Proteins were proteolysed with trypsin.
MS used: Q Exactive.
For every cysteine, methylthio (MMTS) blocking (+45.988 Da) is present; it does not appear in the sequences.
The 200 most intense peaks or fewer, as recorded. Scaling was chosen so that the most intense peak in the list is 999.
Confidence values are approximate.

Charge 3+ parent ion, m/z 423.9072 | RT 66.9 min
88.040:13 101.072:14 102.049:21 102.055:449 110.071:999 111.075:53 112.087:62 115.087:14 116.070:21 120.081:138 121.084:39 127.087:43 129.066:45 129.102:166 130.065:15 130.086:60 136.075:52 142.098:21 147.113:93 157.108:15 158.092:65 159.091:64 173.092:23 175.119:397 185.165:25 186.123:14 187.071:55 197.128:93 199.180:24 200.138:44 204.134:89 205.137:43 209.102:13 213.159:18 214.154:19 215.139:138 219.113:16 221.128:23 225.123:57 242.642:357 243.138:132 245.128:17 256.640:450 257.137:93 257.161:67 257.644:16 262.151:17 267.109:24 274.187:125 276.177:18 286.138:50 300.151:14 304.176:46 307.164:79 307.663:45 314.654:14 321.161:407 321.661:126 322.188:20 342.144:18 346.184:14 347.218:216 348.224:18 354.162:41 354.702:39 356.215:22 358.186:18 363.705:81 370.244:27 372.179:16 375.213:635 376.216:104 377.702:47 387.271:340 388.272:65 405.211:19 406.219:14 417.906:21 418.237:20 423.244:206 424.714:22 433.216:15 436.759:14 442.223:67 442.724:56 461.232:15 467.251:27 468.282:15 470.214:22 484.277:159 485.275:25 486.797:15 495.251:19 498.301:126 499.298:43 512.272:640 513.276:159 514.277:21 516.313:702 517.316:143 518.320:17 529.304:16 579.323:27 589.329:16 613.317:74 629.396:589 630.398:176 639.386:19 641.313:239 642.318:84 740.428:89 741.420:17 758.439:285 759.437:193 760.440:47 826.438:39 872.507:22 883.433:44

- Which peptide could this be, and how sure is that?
  RFAHEIELVR
How sure: 99%

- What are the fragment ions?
  175.119 = y1 +R | 274.187 = y2 +V | 387.271 = y3 +L | 516.313 = y4 +E | 629.396 = y5 +I | 758.439 = y6 +E | 304.176 = b2 +RF | 375.213 = b3 +A | 512.272 = b4 +H | 256.640 = b4(2+) | 641.313 = b5 +E | 321.161 = b5(2+) | 377.702 = b6(2+) +I | 883.433 = b7 +E | 442.223 = b7(2+) | 157.108 = y1-H2O | 158.092 = y1-NH3 | 257.161 = y2-NH3 | 370.244 = y3-NH3 | 498.301 = y4-H2O | 740.428 = y6-H2O | 358.186 = b3-NH3 | 433.216 = b7-H2O(2+) | 347.218 = a3 | 484.277 = a4 | 613.317 = a5 | 417.906 = p-H2O(3+) | 185.165 = int LV-CO | 209.102 = int AH | 213.159 = int LV | 219.113 = int FA | 267.109 = int HE | 354.162 = int EIE-H2O | 356.215 = int IEL | 372.179 = int EIE | 102.055 = imm. E | 110.071 = imm. H | 112.087 = imm. R-NH3 | 120.081 = imm. F | 111.075 = imm. H iso1 | 121.084 = imm. F iso1 | 321.661 = b5(2+) iso1 | 348.224 = a3 iso1 | 376.216 = b3 iso1 | 388.272 = y3 iso1 | 418.237 = p-H2O(3+) iso1 | 442.724 = b7(2+) iso1 | 513.276 = b4 iso1 | 514.277 = b4 iso2 | 517.316 = y4 iso1 | 518.320 = y4 iso2 | 630.398 = y5 iso1 | 642.318 = b5 iso1 | 759.437 = y6 iso1 | 760.440 = y6 iso2

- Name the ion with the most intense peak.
  It is imm. H at m/z 110.071: the immonium ion of histidine.

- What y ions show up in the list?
  y1, y2, y3, y4, y5 and y6.

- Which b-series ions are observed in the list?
  b2, b3, b4, b5, b6 and b7.